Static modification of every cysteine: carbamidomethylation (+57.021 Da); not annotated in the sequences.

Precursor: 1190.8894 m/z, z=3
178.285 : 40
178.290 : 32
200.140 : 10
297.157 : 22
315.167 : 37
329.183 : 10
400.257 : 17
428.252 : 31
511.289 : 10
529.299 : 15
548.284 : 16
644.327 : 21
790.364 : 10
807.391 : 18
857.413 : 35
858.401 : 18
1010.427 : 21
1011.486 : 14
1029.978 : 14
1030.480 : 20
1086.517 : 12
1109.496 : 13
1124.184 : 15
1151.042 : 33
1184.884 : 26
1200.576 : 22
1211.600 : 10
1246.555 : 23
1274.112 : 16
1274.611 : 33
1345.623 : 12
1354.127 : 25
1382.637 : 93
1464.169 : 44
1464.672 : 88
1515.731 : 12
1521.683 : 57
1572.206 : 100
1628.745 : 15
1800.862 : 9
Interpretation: VTNLTDYGCFVEIEEGVEGLVHVSEMDWTNK - confident
Theoretical neutral mass: 3569.6331 Da; Share of listed intensity explained: 85%; Backbone bonds with an ion: 19 of 30; Protein's organism: Escherichia coli; Precursor neutral mass: 3569.646 Da; Residues whose order the peaks leave open: V1-T2, G16-E18, G19-L20, S24-D27, W28-K31
Fragment matches:
178.285 : 40 = ?
178.290 : 32 = ?
200.140 : 10 = ?
297.157 : 22 = b3-H2O
315.167 : 37 = b3
329.183 : 10 = internal-TNL
400.257 : 17 = a4
428.252 : 31 = b4
511.289 : 10 = b5-H2O
529.299 : 15 = b5
548.284 : 16 = y4
644.327 : 21 = b6
790.364 : 10 = b7-NH3
807.391 : 18 = b7
857.413 : 35 = ?
858.401 : 18 = ?
1010.427 : 21 = y8
1011.486 : 14 = ?
1029.978 : 14 = y18²⁺
1030.480 : 20 = y18²⁺ 13C
1086.517 : 12 = y19²⁺
1109.496 : 13 = y9
1124.184 : 15 = y29³⁺
1151.042 : 33 = y20²⁺
1184.884 : 26 = precursor-H2O³⁺
1200.576 : 22 = y21²⁺
1211.600 : 10 = ?
1246.555 : 23 = y10
1274.112 : 16 = y22²⁺
1274.611 : 33 = y22²⁺ 13C
1345.623 : 12 = y11
1354.127 : 25 = y23²⁺
1382.637 : 93 = y24²⁺
1464.169 : 44 = y25²⁺
1464.672 : 88 = y25²⁺ 13C
1515.731 : 12 = y13
1521.683 : 57 = y26²⁺
1572.206 : 100 = y27²⁺
1628.745 : 15 = y28²⁺
1800.862 : 9 = y16

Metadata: Source organism: Escherichia coli. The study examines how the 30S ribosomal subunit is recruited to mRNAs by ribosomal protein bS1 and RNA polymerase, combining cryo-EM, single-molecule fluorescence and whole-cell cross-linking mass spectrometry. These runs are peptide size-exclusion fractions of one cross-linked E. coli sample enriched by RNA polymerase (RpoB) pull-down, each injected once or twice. Conditions of this sample: fraction: peptide SEC fraction 6. Proteolysis: trypsin. Instrument: Orbitrap Fusion Lumos, HCD.